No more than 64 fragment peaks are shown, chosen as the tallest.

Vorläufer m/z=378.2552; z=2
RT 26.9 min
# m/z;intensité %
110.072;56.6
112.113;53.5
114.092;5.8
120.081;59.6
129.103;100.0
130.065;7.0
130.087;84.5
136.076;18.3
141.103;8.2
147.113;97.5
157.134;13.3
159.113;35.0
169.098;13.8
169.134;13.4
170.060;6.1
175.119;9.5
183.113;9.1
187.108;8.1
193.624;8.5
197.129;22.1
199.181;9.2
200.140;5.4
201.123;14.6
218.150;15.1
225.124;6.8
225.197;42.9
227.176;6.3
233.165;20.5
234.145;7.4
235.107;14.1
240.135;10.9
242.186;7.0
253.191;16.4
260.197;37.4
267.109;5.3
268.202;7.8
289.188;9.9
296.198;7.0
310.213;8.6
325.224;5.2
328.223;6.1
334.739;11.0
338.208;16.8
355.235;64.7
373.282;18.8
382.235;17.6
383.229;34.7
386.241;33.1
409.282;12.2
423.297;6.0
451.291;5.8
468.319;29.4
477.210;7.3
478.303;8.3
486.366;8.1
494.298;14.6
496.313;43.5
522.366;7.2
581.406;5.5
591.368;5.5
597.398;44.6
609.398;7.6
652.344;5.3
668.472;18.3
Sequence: SVT[-18.0106]LLIK [likely, 80%] / S[-18.0106]VTLLIK [unlikely, 5%]
Protein match: T-complex protein 1 subunit zeta (CCT6A, P40227); Residues: 371-377
Annotated peaks for the leading candidate: 147.113 -> y1; 260.197 -> y2; 373.282 -> y3; 486.366 -> y4; 668.472 -> y6; 334.739 -> y6^2+; 187.108 -> b2; 383.229 -> b4; 496.313 -> b5; 609.398 -> b6; 129.103 -> y1-18; 130.087 -> y1-17; 242.186 -> y2-18; 169.098 -> b2-18; 478.303 -> b5-18; 159.113 -> a2; 355.235 -> a4; 468.319 -> a5; 581.406 -> a6; 296.198 -> internal VT[-18.0106]L; 310.213 -> internal T[-18.0106]LL; 409.282 -> internal VT[-18.0106]LL; 423.297 -> internal T[-18.0106]LLI

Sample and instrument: Sample from Homo sapiens. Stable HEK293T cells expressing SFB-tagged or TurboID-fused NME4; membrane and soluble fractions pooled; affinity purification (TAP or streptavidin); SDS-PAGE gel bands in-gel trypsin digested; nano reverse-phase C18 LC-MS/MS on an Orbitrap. The sample: strain: HEK293T; material: cells; treatment: bait: NME4. Proteins were proteolysed with trypsin. For these measurements the instrument was Q Exactive HF and fragmentation was done by HCD.